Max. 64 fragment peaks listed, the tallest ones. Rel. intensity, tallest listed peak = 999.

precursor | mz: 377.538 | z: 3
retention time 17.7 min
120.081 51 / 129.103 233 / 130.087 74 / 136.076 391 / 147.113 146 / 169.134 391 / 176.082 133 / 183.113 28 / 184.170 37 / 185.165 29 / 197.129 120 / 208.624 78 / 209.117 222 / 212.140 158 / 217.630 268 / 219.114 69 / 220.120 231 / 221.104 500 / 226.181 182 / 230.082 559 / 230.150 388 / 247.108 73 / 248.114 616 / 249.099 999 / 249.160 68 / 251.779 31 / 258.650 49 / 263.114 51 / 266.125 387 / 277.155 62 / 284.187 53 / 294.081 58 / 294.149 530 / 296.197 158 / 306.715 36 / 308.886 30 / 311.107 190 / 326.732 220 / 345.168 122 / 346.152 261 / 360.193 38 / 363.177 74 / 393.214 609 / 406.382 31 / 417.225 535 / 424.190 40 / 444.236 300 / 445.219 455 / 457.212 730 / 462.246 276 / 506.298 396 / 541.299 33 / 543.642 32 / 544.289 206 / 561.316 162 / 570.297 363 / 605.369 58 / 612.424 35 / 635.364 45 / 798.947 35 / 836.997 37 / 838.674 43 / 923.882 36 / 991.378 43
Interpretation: QHPVVIYM[Oxidation]K
Match confidence: 0.99
Mods: oxidation on M8
Elemental formula: C52H83N13O13S
Theoretical neutral mass: 1129.5954 Da
Explained intensity: 68%
Bond coverage: 7 of 8
Organism: Candidatus Thiodictyon
Measured neutral mass: 1129.592 Da
Order not fixed by the main ion series: Q1-H2
Matched peaks:
129.103	y1-18
130.087	y1-17
136.076	immonium Y
147.113	y1
169.134	PV-28 internal
197.129	PV internal
230.150	y2-64
248.114	b2-18
249.099	b2-17
249.160	IY-28 internal
266.125	b2
277.155	IY internal
294.149	y2
296.197	PVV internal
311.107	YM[Oxidation] internal
345.168	b3-18
346.152	b3-17
363.177	b3
393.214	y3-64
424.190	IYM[Oxidation] internal
444.236	b4-18
445.219	b4-17
457.212	y3
462.246	b4
506.298	y4-64
544.289	b5-17
561.316	b5
570.297	y4
605.369	y5-64

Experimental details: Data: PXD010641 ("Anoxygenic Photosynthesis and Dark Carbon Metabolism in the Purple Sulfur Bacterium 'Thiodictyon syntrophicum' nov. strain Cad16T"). Organism(s): Candidatus Thiodictyon syntrophicum str. Cad16. Conditions of this sample: strain: Cad16T; genome: GCA_002813775.1; material: cells from in situ dialysis bag culture; medium: autotrophic Pfennig's medium II; setting: Lake Cadagno chemocline, in situ. Protease: trypsin. The spectra come from Q Exactive, and fragmentation was by HCD.